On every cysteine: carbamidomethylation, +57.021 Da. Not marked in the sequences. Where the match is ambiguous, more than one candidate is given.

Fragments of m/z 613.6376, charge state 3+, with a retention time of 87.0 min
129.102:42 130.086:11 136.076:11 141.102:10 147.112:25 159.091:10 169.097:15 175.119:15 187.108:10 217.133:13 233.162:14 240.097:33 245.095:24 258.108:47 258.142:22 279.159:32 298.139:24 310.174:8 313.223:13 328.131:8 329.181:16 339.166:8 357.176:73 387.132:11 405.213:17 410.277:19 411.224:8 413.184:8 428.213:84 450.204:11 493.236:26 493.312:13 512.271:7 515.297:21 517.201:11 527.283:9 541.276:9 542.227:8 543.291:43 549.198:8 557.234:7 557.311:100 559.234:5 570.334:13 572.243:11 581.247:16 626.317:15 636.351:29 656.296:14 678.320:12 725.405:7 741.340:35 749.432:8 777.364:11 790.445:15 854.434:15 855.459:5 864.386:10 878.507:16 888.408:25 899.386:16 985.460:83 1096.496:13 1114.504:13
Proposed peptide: KLAPM[Oxidation]PAEPFDNTTYK
ID confidence: near certain
Close rivals: nothing close
Modified residues: oxidation on M5; Elemental formula: C83H127N19O26S; Theoretical neutral mass: 1837.8920 Da; Precursor error: -0.6 ppm; Explained intensity: 48%; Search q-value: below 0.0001; Measured neutral mass: 1837.891 Da; Order taken from the database: K1-A3, P6-A7
Assignments: 147.112 is y1, 310.174 is y2, 411.224 is y3, 512.271 is y4, 626.317 is y5, 741.340 is y6, 888.408 is y7, 985.460 is y8, 493.236 is y8²⁺, 1114.504 is y9, 313.223 is b3, 410.277 is b4, 557.311 is b5, 279.159 is b5²⁺, 725.405 is b7, 854.434 is b8, 129.102 is y1-H2O, 130.086 is y1-NH3, 1096.496 is y9-H2O, 493.312 is b5-CH4SO, 636.351 is b6-H2O, 790.445 is b8-CH4SO, 541.276 is b10-NH3²⁺, 298.139 is internal PAE, 413.184 is internal APM[Oxidation]P, 542.227 is internal PM[Oxidation]PAE, 136.076 is imm. Y

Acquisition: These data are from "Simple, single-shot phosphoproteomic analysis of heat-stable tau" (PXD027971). The study's record names Macaca mulatta and Rattus norvegicus. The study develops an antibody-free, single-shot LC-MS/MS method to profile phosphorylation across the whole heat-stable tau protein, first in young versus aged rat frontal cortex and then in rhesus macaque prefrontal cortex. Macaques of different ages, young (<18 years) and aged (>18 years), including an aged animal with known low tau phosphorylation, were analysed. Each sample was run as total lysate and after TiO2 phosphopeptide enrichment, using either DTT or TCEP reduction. Sample conditions: material: dorsolateral prefrontal cortex; time: 15.5 years of age; age group: young; extract: heat-stable fraction, total lysate (unenriched). Enzyme used for proteolysis: trypsin. The mass spectrometer was Q Exactive.